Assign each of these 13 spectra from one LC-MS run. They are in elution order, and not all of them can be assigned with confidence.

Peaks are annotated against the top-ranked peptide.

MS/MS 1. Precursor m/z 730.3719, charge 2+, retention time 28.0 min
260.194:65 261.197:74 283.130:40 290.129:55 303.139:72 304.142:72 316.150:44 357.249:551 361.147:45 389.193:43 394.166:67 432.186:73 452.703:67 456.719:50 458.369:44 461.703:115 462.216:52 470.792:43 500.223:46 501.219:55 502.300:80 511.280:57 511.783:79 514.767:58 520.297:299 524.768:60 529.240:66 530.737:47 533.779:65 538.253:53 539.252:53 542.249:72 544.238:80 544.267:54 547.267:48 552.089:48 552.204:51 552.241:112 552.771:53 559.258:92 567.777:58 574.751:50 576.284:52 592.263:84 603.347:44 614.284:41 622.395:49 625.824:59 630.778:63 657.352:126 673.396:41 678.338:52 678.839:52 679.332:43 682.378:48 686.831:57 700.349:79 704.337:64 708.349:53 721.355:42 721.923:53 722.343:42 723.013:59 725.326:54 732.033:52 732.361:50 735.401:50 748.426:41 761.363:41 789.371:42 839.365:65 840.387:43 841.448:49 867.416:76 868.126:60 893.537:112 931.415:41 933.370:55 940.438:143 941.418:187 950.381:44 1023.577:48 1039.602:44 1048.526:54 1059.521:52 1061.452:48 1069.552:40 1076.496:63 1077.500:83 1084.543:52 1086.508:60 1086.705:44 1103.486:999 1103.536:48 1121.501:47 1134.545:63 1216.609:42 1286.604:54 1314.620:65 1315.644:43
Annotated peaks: no ion series assigned
Match: no reliable match

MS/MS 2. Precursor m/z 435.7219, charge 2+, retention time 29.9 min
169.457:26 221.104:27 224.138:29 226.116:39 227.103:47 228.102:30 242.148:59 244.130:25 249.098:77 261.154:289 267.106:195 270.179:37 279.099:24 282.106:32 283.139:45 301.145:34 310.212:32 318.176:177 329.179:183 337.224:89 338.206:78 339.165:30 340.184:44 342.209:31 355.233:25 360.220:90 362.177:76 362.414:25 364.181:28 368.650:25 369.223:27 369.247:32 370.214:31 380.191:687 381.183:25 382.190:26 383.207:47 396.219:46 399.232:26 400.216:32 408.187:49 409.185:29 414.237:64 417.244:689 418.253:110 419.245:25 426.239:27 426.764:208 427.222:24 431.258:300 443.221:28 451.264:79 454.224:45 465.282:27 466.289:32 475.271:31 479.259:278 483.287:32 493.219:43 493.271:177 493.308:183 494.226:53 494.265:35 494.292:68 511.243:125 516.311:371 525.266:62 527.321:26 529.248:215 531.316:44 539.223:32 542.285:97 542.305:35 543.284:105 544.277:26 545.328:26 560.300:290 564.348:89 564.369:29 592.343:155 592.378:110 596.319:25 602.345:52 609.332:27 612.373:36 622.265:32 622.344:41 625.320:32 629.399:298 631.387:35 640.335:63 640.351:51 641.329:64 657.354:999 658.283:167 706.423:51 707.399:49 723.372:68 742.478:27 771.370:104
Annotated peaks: {"279.10": "y2", "451.26": "a4", "479.26": "b4", "529.25": "y4", "564.35": "a5", "592.34": "b5", "658.28": "y5", "723.37": "b6", "771.37": "y6"}
Match: VIEHIME
Conf.: good

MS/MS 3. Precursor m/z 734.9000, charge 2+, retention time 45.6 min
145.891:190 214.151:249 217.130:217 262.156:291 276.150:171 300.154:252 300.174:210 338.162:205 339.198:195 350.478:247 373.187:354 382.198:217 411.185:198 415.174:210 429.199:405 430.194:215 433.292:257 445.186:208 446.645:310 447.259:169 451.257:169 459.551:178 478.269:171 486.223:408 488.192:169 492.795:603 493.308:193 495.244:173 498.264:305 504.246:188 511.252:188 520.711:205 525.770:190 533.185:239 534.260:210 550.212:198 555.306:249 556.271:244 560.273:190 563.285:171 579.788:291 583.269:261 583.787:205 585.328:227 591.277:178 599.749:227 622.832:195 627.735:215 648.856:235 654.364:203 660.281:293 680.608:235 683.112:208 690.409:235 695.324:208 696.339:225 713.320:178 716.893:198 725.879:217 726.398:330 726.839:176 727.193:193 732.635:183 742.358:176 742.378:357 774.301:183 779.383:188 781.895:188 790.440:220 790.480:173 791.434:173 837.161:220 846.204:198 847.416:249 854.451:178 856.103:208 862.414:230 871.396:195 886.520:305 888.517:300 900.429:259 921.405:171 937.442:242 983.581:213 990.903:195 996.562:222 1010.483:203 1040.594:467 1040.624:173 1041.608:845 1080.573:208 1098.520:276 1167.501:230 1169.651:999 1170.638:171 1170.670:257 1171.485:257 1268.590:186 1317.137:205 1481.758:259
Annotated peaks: {"300.15": "b2", "411.19": "b3-H2O", "429.20": "b3", "486.22": "b4", "583.27": "b5", "585.33": "y11++", "690.41": "y6", "726.40": "precursor-NH3++", "779.38": "b7", "862.41": "b8-H2O", "886.52": "y8", "983.58": "y9", "1040.62": "y10", "1080.57": "b10", "1169.65": "y11"}
Match: [+57.0215]-LEEGPPVTTVLTR
Conf.: tentative

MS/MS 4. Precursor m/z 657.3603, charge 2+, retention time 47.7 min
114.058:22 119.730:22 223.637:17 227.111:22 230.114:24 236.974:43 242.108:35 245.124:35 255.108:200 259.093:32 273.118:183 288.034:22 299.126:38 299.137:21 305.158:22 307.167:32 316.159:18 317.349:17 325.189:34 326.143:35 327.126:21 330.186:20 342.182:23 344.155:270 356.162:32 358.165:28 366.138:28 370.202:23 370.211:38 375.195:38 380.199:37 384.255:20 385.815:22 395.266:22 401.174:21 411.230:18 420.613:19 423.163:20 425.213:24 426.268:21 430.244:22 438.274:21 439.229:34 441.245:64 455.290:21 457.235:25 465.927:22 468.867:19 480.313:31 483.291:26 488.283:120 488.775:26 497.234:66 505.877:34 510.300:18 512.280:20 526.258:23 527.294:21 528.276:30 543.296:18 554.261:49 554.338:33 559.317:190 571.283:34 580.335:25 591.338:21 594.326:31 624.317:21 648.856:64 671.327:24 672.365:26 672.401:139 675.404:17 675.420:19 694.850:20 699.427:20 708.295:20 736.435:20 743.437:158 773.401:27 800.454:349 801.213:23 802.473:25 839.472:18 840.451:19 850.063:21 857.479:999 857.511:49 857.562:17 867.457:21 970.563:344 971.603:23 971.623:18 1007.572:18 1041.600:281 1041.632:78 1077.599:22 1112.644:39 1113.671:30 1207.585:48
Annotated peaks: {"230.11": "internal SAA", "245.12": "a3", "255.11": "b3-H2O", "273.12": "b3", "316.16": "a4", "326.14": "b4-H2O", "344.16": "b4", "375.20": "y3", "439.23": "b5-H2O", "457.24": "b5", "488.28": "y4", "559.32": "y5", "571.28": "b7", "591.34": "y13-H2O++", "672.40": "y6", "743.44": "y7", "800.45": "y8", "839.47": "y9-H2O", "840.45": "y9-NH3", "857.48": "y9", "970.56": "y10", "1041.60": "y11", "1112.64": "y12"}
Match: [+57.0215]-GSAALGGALALAER
Conf.: tentative

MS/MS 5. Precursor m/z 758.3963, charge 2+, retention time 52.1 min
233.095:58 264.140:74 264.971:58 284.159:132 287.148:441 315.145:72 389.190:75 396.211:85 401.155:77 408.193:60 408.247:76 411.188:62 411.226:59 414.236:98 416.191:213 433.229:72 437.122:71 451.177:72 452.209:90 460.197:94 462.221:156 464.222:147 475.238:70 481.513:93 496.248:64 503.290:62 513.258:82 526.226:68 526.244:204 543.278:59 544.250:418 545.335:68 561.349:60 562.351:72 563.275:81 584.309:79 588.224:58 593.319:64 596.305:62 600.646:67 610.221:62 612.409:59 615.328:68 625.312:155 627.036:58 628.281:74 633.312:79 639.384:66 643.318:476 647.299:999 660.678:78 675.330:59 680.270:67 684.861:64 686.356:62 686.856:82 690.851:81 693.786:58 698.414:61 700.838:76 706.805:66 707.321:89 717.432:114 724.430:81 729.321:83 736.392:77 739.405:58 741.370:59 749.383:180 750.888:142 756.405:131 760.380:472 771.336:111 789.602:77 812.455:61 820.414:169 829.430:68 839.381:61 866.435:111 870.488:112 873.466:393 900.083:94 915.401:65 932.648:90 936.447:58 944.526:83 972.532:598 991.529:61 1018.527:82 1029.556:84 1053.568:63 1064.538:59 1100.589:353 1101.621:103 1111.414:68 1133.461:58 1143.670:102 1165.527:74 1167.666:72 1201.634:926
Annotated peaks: {"287.15": "a2", "315.15": "b2", "416.19": "b3", "462.22": "y4", "526.24": "b4-H2O", "544.25": "b4", "625.31": "b5-H2O", "643.32": "b5", "647.30": "y6", "749.38": "precursor-H2O++", "756.41": "b6", "760.38": "y7", "873.47": "y8", "972.53": "y9", "1100.59": "y10", "1201.63": "y11"}
Match: [+57.0215]-AWTQVLLGQAEDK
Conf.: fair

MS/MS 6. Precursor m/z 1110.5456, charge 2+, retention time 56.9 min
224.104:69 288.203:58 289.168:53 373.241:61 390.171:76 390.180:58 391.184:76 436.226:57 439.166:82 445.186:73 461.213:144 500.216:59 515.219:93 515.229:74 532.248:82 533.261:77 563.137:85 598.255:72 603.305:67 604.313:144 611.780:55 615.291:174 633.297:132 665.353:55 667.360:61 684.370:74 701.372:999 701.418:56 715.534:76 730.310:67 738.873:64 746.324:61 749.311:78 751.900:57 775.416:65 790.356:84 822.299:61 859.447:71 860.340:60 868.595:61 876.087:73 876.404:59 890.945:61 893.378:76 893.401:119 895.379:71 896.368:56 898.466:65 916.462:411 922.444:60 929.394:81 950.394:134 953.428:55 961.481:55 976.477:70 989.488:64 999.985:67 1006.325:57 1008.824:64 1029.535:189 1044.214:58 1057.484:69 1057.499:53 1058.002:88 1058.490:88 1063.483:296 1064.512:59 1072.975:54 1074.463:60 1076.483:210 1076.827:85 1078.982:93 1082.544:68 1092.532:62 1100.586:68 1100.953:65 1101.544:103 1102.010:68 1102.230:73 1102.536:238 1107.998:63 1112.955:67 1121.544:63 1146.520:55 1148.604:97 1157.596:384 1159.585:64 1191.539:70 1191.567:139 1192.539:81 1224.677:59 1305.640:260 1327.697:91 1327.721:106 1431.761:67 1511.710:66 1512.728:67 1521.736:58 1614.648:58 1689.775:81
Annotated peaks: {"390.18": "b3", "436.23": "y3", "461.21": "b4", "515.23": "b5-NH3", "532.25": "b5", "604.31": "y5", "615.29": "b6-H2O", "633.30": "b6", "701.37": "y6", "746.32": "b7-H2O", "859.45": "y8", "893.38": "b8", "898.47": "y9-H2O", "916.46": "y9", "950.39": "b9", "999.99": "y21-NH3++", "1029.54": "y10", "1063.48": "b10", "1100.59": "y11", "1101.54": "precursor-H2O++", "1157.60": "y12", "1191.54": "b12", "1192.54": "b12 iso1", "1327.72": "y14"}
Match: [+57.0215]-FGQAATMEGIGAIGGTPPAFNR
Conf.: fair

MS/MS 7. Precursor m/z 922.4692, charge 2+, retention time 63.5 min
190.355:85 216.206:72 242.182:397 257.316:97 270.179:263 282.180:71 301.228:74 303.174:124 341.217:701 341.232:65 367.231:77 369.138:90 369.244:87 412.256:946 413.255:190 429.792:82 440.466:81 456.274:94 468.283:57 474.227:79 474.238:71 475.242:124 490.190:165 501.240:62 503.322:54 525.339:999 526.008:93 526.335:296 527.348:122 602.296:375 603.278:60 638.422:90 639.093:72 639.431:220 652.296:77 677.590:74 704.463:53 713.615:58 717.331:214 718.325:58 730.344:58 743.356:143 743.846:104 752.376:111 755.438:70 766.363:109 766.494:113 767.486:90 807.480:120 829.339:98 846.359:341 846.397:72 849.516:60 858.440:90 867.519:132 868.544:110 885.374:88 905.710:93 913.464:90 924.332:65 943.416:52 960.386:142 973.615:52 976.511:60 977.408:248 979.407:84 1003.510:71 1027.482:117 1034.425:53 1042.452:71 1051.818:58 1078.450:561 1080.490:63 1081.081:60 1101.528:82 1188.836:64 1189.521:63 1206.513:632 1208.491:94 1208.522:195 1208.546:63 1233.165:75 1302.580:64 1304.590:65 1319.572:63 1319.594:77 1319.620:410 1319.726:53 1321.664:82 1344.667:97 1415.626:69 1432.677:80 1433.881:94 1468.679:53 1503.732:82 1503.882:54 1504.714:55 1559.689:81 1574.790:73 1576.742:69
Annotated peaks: {"242.18": "a2", "270.18": "b2", "303.17": "y2", "341.22": "b3", "412.26": "b4", "474.24": "y4", "525.34": "b5", "602.30": "y5", "638.42": "b6", "717.33": "y6", "743.36": "y13-H2O++", "743.85": "y13-NH3++", "752.38": "y13++", "766.49": "b7", "829.34": "y7-NH3", "846.36": "y7", "849.52": "b8-H2O", "867.52": "b8", "913.46": "precursor-H2O++", "960.39": "y8-NH3", "977.41": "y8", "1078.45": "y9", "1206.51": "y10", "1302.58": "y11-NH3", "1319.59": "y11", "1432.68": "y12", "1503.73": "y13", "1574.79": "y14"}
Match: [+57.0215]-VIAALLQTMEDQGNQR
Conf.: fair

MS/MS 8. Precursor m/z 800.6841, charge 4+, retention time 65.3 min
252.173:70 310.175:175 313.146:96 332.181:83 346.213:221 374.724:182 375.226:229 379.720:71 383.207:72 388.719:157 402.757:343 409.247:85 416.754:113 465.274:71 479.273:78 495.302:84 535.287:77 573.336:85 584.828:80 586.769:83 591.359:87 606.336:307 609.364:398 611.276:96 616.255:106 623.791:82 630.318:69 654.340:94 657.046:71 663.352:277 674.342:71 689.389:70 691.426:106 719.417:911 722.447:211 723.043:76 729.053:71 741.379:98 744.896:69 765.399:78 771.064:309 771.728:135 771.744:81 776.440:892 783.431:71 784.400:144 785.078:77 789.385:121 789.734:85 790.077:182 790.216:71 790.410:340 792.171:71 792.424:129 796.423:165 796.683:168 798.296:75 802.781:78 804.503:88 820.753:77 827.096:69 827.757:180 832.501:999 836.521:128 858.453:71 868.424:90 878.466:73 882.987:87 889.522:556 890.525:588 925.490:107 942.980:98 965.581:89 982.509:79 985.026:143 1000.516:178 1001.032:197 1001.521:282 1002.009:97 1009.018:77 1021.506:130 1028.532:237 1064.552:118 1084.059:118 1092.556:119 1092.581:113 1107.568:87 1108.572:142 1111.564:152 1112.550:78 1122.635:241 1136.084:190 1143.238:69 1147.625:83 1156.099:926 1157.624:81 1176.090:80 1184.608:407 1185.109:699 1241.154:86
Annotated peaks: {"310.18": "y2", "409.25": "y3", "416.75": "b8++", "465.27": "b9++", "591.36": "y5-H2O", "606.34": "b6", "609.36": "y5", "616.26": "internal PSQSTD", "691.43": "a7", "719.42": "b7", "722.45": "y6", "790.08": "y21+++", "790.41": "y21+++ iso1", "796.42": "precursor-NH3++++", "804.50": "a8", "827.76": "y22+++", "832.50": "b8", "925.49": "y16-H2O++", "985.03": "y17++", "1028.53": "y18++", "1084.06": "y19-NH3++", "1092.56": "y19++", "1122.64": "y10", "1136.08": "y20++", "1176.09": "y21-NH3++", "1184.61": "y21++", "1185.11": "y21++ iso1", "1241.15": "y22++"}
Match: AGLLHNILPSQSTDLH[+57.0215]HSVGTELLSLVYK
Conf.: speculative
Other candidates: AGLLHNILPSQSTDLHH[+57.0215]SVGTELLSLVYK - speculative
Localization is not certain.

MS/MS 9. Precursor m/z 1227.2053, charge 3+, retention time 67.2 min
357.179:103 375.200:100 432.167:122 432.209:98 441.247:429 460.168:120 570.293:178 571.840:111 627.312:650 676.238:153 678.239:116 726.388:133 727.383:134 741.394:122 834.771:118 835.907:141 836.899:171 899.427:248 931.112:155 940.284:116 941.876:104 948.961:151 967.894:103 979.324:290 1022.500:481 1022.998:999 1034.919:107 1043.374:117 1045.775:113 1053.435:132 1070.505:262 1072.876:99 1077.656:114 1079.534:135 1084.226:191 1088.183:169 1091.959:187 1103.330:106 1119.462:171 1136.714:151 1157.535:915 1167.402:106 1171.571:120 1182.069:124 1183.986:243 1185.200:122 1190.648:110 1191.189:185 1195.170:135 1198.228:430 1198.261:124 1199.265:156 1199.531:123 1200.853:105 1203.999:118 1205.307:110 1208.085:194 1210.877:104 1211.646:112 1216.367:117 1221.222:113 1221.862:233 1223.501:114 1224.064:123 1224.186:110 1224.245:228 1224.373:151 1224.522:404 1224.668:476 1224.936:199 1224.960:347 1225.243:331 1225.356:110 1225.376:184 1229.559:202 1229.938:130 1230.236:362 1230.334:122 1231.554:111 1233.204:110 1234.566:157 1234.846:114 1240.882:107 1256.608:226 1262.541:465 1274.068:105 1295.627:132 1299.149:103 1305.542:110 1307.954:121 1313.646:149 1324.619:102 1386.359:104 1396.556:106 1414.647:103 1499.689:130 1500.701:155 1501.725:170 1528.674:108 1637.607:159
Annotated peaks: {"375.20": "internal FVQ", "432.17": "a4", "441.25": "y3", "460.17": "b4", "570.29": "y4", "627.31": "y5", "676.24": "b6", "726.39": "y6", "899.43": "y17++", "948.96": "y18++", "1022.50": "y19++", "1023.00": "y19++ iso1", "1070.51": "y9", "1157.54": "y10", "1221.22": "precursor-H2O+++", "1256.61": "y11", "1295.63": "y12-H2O", "1313.65": "y12", "1499.69": "y14", "1500.70": "y14 iso1"}
Match: [+57.0215]-TDADSESDNSDNNTIFVQGLGEGVSTDQVGEFFK
Conf.: speculative

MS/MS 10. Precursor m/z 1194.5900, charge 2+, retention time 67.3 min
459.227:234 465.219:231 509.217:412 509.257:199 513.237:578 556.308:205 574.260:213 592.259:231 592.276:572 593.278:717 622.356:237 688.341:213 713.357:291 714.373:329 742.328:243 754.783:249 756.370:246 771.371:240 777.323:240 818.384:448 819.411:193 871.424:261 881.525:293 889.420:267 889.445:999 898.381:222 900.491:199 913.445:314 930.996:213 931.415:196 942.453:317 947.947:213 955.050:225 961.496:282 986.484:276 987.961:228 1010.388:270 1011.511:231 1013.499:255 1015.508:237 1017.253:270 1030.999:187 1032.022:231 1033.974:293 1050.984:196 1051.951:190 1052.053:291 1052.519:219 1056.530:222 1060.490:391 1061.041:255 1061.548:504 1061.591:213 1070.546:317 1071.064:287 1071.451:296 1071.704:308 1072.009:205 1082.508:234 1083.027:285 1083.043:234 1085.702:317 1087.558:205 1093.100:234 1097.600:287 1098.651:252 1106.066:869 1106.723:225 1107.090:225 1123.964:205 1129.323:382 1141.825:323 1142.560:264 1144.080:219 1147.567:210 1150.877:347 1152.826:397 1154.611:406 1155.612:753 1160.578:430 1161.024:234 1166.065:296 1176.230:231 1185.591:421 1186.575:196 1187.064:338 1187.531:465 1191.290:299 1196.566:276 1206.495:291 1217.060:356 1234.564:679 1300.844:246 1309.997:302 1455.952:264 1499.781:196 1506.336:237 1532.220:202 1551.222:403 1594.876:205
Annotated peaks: {"574.26": "y5-H2O", "592.28": "y5", "713.36": "b6", "871.42": "y8-H2O", "889.45": "y8", "1013.50": "b19++", "1060.49": "y10", "1061.04": "b20-H2O++", "1061.55": "b20-NH3++", "1142.56": "y21-NH3++", "1154.61": "b10", "1185.59": "precursor-H2O++", "1234.56": "y12"}
Match: SIFHEVSQLISSGNPTVQTLAC[+57.0215]
Conf.: fair

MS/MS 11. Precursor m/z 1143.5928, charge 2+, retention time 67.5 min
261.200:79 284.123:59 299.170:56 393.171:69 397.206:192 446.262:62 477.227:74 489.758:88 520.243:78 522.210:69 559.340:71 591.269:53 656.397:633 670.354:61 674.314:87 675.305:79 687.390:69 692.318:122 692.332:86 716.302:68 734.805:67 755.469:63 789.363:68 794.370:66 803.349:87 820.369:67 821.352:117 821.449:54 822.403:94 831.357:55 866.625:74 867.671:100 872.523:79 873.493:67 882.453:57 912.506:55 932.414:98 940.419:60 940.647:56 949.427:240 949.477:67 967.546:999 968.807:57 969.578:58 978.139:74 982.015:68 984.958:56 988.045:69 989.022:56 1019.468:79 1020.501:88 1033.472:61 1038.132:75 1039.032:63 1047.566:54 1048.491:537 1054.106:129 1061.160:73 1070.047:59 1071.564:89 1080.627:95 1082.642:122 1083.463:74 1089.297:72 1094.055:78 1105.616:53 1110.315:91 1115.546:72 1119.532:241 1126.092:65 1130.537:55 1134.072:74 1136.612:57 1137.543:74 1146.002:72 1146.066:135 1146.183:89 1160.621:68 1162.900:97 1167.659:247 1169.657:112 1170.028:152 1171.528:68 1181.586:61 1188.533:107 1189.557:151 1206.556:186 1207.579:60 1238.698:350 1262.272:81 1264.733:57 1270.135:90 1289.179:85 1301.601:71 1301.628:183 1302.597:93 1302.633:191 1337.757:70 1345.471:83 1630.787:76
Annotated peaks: {"284.12": "internal PAD", "299.17": "b3", "397.21": "internal PADL", "559.34": "y5", "656.40": "y6", "674.31": "b6-H2O", "692.33": "b6", "755.47": "y7", "803.35": "b7-NH3", "820.37": "b7", "932.41": "b8-NH3", "949.43": "b8", "967.55": "y9", "1020.50": "a9", "1048.49": "b9", "1080.63": "y10", "1119.53": "b10", "1167.66": "y11", "1188.53": "b11-H2O", "1189.56": "b11-NH3", "1206.56": "b11", "1238.70": "y12", "1301.63": "b12-H2O", "1302.63": "b12-NH3", "1337.76": "y13", "1630.79": "b15"}
Match: [+57.0215]-GAIETYQEVASLPDVPADLLK
Conf.: fair

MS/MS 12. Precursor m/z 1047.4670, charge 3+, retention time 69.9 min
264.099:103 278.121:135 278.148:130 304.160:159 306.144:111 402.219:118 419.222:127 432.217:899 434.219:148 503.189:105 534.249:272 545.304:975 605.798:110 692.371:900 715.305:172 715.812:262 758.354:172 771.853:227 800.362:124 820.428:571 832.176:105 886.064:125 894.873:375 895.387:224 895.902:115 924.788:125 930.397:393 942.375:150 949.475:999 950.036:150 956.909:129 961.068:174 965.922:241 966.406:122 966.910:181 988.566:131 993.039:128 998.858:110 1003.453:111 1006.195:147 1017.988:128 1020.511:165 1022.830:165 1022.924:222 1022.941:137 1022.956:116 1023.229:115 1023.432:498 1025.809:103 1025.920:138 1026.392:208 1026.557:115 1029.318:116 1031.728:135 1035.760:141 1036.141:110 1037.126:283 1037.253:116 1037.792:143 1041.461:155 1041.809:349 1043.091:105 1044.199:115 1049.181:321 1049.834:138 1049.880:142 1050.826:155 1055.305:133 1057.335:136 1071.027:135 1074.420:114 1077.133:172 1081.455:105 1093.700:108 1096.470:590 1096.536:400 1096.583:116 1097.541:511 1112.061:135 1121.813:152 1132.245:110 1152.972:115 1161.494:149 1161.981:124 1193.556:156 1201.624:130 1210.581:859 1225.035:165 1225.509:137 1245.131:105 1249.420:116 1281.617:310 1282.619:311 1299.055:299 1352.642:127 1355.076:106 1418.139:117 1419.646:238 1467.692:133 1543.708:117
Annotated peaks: {"278.15": "a2", "304.16": "y2", "306.14": "b2", "419.22": "b3", "432.22": "y3", "534.25": "b4", "545.30": "y4", "605.80": "y9++", "692.37": "y5", "715.31": "b12++", "715.81": "b12++ iso1", "771.85": "b13++", "820.43": "y6", "894.87": "b15++", "930.40": "b16++", "949.48": "y7", "956.91": "b17-H2O++", "965.92": "b17++", "1022.94": "b18++", "1041.46": "precursor-H2O+++", "1041.81": "precursor-NH3+++", "1096.47": "b19++", "1096.54": "y8", "1097.54": "y8 iso1", "1193.56": "y9-NH3", "1210.58": "y9", "1225.04": "b21++", "1281.62": "y10", "1282.62": "y10 iso1", "1352.64": "y11", "1355.08": "b23++", "1418.14": "y24++", "1467.69": "y12"}
Match: [+57.0215]-FTLDC[+57.0215]THPVEDGIMDAANFEQFLQER
Conf.: fair

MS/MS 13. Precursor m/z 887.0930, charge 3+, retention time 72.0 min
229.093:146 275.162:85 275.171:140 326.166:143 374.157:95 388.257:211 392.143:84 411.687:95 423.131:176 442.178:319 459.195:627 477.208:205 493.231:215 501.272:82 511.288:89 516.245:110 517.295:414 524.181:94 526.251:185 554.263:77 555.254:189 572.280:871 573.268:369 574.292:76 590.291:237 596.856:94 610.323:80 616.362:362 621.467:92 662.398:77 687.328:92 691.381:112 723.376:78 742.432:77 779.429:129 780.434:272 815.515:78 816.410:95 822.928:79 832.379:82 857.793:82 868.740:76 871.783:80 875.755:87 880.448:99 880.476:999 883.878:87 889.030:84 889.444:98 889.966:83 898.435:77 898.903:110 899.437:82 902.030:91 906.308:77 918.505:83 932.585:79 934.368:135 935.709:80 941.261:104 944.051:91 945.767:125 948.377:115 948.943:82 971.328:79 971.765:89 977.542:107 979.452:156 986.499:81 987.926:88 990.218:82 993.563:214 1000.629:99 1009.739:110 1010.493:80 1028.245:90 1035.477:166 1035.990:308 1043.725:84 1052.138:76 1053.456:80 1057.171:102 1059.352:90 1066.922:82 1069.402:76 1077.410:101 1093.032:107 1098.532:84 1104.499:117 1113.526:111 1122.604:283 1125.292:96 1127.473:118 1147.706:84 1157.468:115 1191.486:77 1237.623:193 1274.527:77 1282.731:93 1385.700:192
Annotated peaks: {"229.09": "b2", "275.17": "y2", "388.26": "y3", "392.14": "internal FDE", "423.13": "internal C[+57.0215]FD", "459.20": "b4-H2O", "477.21": "b4", "493.23": "internal TYVE", "517.30": "y4", "526.25": "internal PEVAE", "572.28": "b5-H2O", "573.27": "b5-NH3", "590.29": "b5", "610.32": "y10-H2O++", "616.36": "y5", "779.43": "y6", "880.48": "y7", "898.44": "b8-NH3", "899.44": "b8-NH3 iso1", "986.50": "b9", "993.56": "y8", "1035.48": "y17++", "1122.60": "y9", "1237.62": "y10"}
Match: [+57.0215]-GNFTLPEVAEC[+57.0215]FDEITYVELQK
Conf.: fair

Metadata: Organism of origin: Homo sapiens. The peptides result from digestion with trypsin.